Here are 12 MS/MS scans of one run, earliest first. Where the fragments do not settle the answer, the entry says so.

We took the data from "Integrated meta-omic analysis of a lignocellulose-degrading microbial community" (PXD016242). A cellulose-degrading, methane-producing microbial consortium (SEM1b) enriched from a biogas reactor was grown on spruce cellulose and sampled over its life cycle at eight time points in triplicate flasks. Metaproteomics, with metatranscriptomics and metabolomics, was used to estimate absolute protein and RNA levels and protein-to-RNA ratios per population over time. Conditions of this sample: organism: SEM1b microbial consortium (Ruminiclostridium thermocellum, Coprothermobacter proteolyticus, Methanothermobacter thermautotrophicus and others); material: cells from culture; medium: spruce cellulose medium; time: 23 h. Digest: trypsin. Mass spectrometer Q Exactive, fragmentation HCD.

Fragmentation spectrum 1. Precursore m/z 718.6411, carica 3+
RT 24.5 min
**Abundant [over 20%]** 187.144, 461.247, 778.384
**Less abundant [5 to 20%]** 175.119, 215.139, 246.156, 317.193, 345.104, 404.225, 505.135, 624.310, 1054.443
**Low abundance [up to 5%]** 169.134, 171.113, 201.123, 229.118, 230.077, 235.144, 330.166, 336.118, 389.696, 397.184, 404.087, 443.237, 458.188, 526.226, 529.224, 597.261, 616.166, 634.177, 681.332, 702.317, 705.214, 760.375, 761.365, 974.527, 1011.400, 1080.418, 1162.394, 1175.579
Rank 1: TIDNDLAETDHC[+47.9847]PGYGSAAR
Match probability: 0.80
Measured neutral mass: 2152.901 Da
Interpreted peaks: y1 175.119; a2 187.144; internal-ID-CO 201.123; b2 215.139; internal-ID 229.118; internal-DN 230.077; y2 246.156; y3 317.193; b3 330.166; internal-DND 345.104; y8++ 389.696; internal-DHC[+47.9847] 404.087; y4 404.225; y5-H2O 443.237; internal-IDND 458.188; y5 461.247; internal-TDHC[+47.9847] 505.135; y6 624.310; y7 681.332; y8-H2O 760.375; y8-NH3 761.365; y8 778.384

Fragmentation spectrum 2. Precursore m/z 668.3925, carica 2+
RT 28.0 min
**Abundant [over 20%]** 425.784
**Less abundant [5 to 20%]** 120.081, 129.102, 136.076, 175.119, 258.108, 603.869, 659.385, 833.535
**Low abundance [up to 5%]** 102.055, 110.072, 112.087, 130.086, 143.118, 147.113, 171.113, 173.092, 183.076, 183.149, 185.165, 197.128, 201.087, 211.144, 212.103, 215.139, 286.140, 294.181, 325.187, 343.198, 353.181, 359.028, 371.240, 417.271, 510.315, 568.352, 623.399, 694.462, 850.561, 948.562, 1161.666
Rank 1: not identified
Measured neutral mass: 1334.770 Da

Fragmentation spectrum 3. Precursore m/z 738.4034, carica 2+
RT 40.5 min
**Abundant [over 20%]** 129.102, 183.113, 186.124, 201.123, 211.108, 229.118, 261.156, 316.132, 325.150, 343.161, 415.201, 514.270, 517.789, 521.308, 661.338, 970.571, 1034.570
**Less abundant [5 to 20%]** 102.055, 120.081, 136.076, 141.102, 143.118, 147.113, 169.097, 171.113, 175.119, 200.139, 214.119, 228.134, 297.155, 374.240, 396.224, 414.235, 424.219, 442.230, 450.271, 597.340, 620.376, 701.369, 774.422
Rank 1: Q[+0.9840]VNVPAM[+15.9949]VVFINK
Match probability: 0.90
Other possibilities: QVN[+0.9840]VPAM[+15.9949]VVFINK, probability 0.05
PTMs: deamidation on Q1 and oxidation on M7
Protein: Elongation factor Tu (tuf, B5Y989)
Protein positions: 125-137
Measured neutral mass: 1474.792 Da
Residues the ladder does not order: Q1-V2, P5-V8
Interpreted peaks (first sequence): a1 102.055; Imm-F 120.081; y1-H2O 129.102; internal-PA-CO 141.102; y1 147.113; internal-PA 169.097; internal-VN-CO 186.124; internal-IN-CO 200.139; a2 201.123; b2-H2O 211.108; internal-VN 214.119; internal-IN 228.134; b2 229.118; y2 261.156; internal-PAM[+15.9949] 316.132; b3-H2O 325.150; b3 343.161; y3 374.240; a4 414.235; internal-VPAM[+15.9949] 415.201; b4-H2O 424.219; b4 442.230; internal-PAM[+15.9949]VV 514.270; y9++ 517.789; y4 521.308; y5 620.376; internal-PAM[+15.9949]VVF 661.338; y9-CH4SO 970.571; y9 1034.570

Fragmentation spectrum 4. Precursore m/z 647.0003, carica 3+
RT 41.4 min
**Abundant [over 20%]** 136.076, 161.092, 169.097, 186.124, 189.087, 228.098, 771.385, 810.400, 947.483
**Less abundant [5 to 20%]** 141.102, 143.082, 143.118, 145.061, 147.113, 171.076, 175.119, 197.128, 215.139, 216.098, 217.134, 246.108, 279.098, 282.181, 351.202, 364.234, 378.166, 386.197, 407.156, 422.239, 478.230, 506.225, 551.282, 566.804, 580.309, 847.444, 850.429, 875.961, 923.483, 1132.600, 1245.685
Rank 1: LLHPYM[+15.9949]PFITEEIYR as its M+1 isotope
Match probability: 0.90
PTMs: oxidation on M6
Protein: Valine--tRNA ligase (valS, A3DC83)
Protein positions: 684-698
Measured neutral mass: 1937.979 Da (M+1 peak)
Residues the ladder does not order: L1-H3, P4-M6, P7-F8, T10-E11, E12-Y14
Interpreted peaks: Imm-Y 136.076; y1 175.119; b3 364.234; b6++ 386.197; y4 580.309; b6 771.385; y6 810.400; b7-H2O 850.429; y7 923.483

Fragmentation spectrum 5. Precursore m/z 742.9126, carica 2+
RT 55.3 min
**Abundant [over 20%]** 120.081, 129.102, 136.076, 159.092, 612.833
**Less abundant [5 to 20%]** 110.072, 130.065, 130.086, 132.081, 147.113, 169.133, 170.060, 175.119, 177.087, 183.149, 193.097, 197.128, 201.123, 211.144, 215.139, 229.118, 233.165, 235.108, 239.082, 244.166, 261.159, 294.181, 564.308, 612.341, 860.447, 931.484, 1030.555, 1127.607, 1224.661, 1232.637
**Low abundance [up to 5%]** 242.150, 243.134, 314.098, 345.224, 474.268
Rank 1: LFPPVASALN[+0.9840]ELGR
Match probability: 0.95
PTMs: deamidation on N10
Protein: Beta-lactamase domain protein (Cthe_1485, A3DFI5)
Protein positions: 332-345
Measured neutral mass: 1483.811 Da
Residues the ladder does not order: L1-F2, S7-N10, L12-G13
Interpreted peaks: Imm-F 120.081; internal-PV-CO 169.133; y1 175.119; internal-PV 197.128; internal-LN[+0.9840]-CO 201.123; internal-EL-CO 215.139; internal-LN[+0.9840] 229.118; a2 233.165; internal-EL 243.134; b2 261.159; internal-PPV 294.181; y3 345.224; y4 474.268; y11++ 564.308; y12++ 612.833; y8 860.447; y9 931.484; y10 1030.555; y11 1127.607; y12 1224.661

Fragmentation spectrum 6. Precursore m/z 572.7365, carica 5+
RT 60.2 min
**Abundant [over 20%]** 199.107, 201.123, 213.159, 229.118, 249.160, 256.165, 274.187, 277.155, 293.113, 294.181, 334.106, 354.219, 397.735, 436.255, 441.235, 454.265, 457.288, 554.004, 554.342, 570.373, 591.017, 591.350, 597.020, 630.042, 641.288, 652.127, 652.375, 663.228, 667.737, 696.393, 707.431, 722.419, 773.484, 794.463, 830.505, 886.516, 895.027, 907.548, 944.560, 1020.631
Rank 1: AALPTIEYLVENGAK[+57.0215]VILISHLGRPK
Match probability: 0.70
Measured neutral mass: 2858.646 Da
Interpreted peaks: internal-PT 199.107; internal-IS 201.123; internal-LV 213.159; internal-VE 229.118; internal-YL-CO 249.160; b3 256.165; internal-YL 277.155; internal-EY 293.113; y6++ 354.219; y7++ 397.735; b5-H2O 436.255; internal-PTIE 441.235; b5 454.265; y4 457.288; y15+++ 554.004; y15+++ isotope 554.342; y5 570.373; y16+++ 597.020; y17+++ 630.042; y18+++ 667.737; b7 696.393; y6 707.431; y14++ 773.484; y7 794.463; y15++ 830.505; y16-NH3++ 886.516; y16++ 895.027; y8 907.548; y17++ 944.560; y9 1020.631

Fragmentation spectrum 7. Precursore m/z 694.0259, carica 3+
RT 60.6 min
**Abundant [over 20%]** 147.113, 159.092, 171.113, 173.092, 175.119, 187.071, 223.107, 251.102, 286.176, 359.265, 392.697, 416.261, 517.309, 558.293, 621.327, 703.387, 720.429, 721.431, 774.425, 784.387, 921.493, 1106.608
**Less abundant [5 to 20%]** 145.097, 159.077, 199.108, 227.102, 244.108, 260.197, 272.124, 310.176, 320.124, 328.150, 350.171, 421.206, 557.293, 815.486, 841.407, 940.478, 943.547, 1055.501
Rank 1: GEPTSTNSVATIFAWTGALR as its M+1 isotope
Match probability: 0.90
PTMs: none
Protein: Isocitrate dehydrogenase [NADP] (icd, L7VQD5)
Protein positions: 319-338
Measured neutral mass: 2079.056 Da (M+1 peak)
Residues the ladder does not order: G1-E2, P3-I12, G17-L19
Interpreted peaks: a2 159.077; Imm-W 159.092; y1 175.119; b2 187.071; internal-ATI 286.176; internal-EPT 328.150; y4 416.261; y5 517.309; y6 703.387; y7 774.425; y8 921.493

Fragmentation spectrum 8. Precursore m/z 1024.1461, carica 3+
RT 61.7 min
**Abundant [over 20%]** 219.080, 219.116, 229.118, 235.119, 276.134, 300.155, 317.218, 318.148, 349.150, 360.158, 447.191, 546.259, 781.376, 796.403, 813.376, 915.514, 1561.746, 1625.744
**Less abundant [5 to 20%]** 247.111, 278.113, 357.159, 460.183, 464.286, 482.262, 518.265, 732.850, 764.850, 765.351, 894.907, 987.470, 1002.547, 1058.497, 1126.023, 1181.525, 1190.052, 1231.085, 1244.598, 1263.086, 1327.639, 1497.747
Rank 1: DIAM[+15.9949]VFQNYALYPHM[+31.9898]SVFDNMAFGLK
Match probability: 0.20
Other possibilities: DIAM[+15.9949]VFQNYALYPHMSVFDNM[+31.9898]AFGLK, probability 0.20
Measured neutral mass: 3069.416 Da
Interpreted peaks (first sequence): internal-AM[+15.9949] 219.080; internal-M[+15.9949]V-CO 219.116; b2 229.118; internal-PH 235.119; internal-M[+15.9949]V 247.111; internal-FQ 276.134; internal-NY 278.113; b3 300.155; y3 317.218; internal-AM[+15.9949]V 318.148; internal-NYA 349.150; b4 447.191; y4 464.286; b5-CH4SO 482.262; a5 518.265; b5 546.259; y13++ 764.850; y13++ isotope 765.351; y14++ 813.376; y15++ 894.907; y21++ 1263.086; y14 1625.744

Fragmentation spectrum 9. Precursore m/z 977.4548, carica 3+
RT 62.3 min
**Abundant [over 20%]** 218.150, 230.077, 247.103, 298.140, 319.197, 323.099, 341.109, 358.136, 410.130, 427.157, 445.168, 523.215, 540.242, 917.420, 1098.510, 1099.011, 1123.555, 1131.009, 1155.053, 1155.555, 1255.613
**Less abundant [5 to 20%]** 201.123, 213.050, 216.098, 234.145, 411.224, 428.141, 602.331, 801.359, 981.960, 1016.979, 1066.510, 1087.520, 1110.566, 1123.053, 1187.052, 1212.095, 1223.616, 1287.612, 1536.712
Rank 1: DNQSIIYATFLHM[+31.9898]FM[+15.9949]YNTEMLTAK
Match probability: 0.15
Other possibilities: DNQSIIYATFLHMFM[+31.9898]YNTEM[+15.9949]LTAK, probability 0.15; DNQSIIYATFLHM[+31.9898]FMYNTEM[+15.9949]LTAK, probability 0.05
Measured neutral mass: 2929.343 Da
Interpreted peaks (first sequence): y2-NH3 201.123; b2-NH3 213.050; internal-QS 216.098; y2 218.150; b2 230.077; y3 319.197; b3-NH3 341.109; b3 358.136; b4-H2O 427.157; b4-NH3 428.141; b4 445.168; b5-H2O 540.242; y19-CH4SO++ 1155.053; y19-CH4SO++ isotope 1155.555; y19++ 1187.052

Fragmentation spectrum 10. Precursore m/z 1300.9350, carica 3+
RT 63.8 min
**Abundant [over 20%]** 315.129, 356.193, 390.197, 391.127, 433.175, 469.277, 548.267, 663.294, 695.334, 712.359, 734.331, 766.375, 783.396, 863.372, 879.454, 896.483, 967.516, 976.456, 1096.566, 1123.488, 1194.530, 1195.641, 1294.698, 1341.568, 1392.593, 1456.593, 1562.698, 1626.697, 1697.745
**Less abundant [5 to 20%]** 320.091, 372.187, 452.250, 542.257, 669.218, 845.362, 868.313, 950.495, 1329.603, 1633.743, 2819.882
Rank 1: AVANINEALAEVVIGM[+15.9949]DAYDQAGIDM[+31.9898]AMIEADGTENK
Match probability: 0.50
Other possibilities: AVANINEALAEVVIGM[+15.9949]DAYDQAGIDMAM[+31.9898]IEADGTENK, probability 0.35
Protein: Enolase (eno, B5Y9E0)
Protein positions: 71-107
Measured neutral mass: 3899.783 Da
Interpreted peaks (first sequence): internal-NEA 315.129; internal-GM[+15.9949]D 320.091; b4 356.193; y3-H2O 372.187; y3 390.197; internal-GM[+15.9949]DA 391.127; internal-IGM[+15.9949]D 433.175; b5-NH3 452.250; b5 469.277; y5 548.267; y6 663.294; b7-NH3 695.334; b7 712.359; y7 734.331; b8-NH3 766.375; b8 783.396; y8-H2O 845.362; y8 863.372; b9-NH3 879.454; b9 896.483; b10-NH3 950.495; b10 967.516; y9 976.456; b11 1096.566; b12 1195.641; b13 1294.698; y12 1341.568; y13 1456.593; y15 1626.697; y16 1697.745

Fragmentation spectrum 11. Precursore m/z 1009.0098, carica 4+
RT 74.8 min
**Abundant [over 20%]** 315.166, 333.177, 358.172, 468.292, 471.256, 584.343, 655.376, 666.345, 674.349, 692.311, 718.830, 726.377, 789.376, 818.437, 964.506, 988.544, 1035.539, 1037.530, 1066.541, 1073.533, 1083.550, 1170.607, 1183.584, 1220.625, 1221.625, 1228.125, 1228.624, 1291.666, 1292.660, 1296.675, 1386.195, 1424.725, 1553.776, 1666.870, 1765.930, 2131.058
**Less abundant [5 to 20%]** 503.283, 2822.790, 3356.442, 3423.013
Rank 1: TQQILAYESGVADTVDPLGGSYVIEQLTNELEEHIAK as its M+2 isotope
Match probability: 0.90
PTMs: none
Protein: Methylmalonyl-CoA mutase, N-domain/subunit (sbm, B5Y8Z8)
Protein positions: 378-414
Measured neutral mass: 4032.010 Da (M+2 peak)
Residues the ladder does not order: T1-Q3, E8-V15, P17-Y22, T28-L31, H34-K37
Interpreted peaks: internal-SGVA 315.166; b3 358.172; y4 468.292; b4 471.256; b5 584.343; b6 655.376; y6 726.377; b7 818.437; b10-H2O 1073.533; y21++ 1170.607; y10 1183.584; y22++ 1228.125; y22++ isotope 1228.624; y11 1296.675; y12 1424.725; y13 1553.776; y14 1666.870; y15 1765.930

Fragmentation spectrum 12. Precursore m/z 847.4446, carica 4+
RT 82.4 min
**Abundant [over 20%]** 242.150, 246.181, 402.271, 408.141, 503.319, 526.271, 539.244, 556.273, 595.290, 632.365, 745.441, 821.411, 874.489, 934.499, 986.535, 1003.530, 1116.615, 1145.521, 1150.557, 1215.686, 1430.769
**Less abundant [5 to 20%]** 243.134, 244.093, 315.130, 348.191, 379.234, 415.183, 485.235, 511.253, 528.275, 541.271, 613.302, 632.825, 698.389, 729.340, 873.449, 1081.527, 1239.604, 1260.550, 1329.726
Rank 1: LGANEAPPAIM[+15.9949]SIFLGDELTNVIEEIETGVVK as its M+1 isotope
Match probability: 0.99
PTMs: oxidation on M11
Protein: Glutamine synthetase type III-like protein (Cthe_1539, A3DFN7)
Protein positions: 382-413
Measured neutral mass: 3385.749 Da (M+1 peak)
Residues the ladder does not order: L1-A3, N4-E5, P7-A9, S12-L19, G29-V30, V31-K32
Interpreted peaks: b3 242.150; internal-EL 243.134; internal-NE 244.093; y2 246.181; internal-ANE 315.130; internal-SIF 348.191; internal-PPAI 379.234; y4 402.271; internal-LGDE 415.183; b5 485.235; y5 503.319; internal-PPAIM[+15.9949] 526.271; a6 528.275; b6-NH3 539.244; b6 556.273; internal-PPAIM[+15.9949]S 613.302; y6 632.365; y7 745.441; b9 821.411; y8 874.489; b10 934.499; y9 1003.530; b11 1081.527; y10 1116.615; b12-H2O 1150.557; y11 1215.686; y12 1329.726; y13 1430.769